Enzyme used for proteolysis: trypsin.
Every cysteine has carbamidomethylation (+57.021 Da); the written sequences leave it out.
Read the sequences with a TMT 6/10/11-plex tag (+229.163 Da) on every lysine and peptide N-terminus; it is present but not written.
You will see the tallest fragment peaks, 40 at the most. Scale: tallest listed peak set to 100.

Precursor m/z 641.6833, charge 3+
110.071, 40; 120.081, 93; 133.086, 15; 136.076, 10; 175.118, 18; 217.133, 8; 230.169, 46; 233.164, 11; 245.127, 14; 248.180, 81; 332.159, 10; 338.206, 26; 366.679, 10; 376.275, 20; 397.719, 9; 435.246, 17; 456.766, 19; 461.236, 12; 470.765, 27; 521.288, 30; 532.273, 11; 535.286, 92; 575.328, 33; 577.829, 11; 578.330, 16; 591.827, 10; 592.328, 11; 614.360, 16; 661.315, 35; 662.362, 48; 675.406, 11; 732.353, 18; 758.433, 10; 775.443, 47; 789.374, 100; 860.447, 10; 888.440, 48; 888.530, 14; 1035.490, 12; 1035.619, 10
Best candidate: ACAEAGVFLISPFVGR [99%]
Chemical formula: C85[13C]4H140N21[15N]O23S
Mass error: -0.3 ppm
Explained intensity: 52%
Cleavages seen: 11 of 15
Marked peaks:
120.08: Imm-F
175.12: y1
217.13: int PF-CO
230.17: intact tag
245.13: int PF
332.16: int SPF
461.24: b2
532.27: b3
575.33: y5
661.32: b4
662.36: y6
732.35: b5
775.44: y7
789.37: b6
860.45: a7
888.44: b7
888.53: y8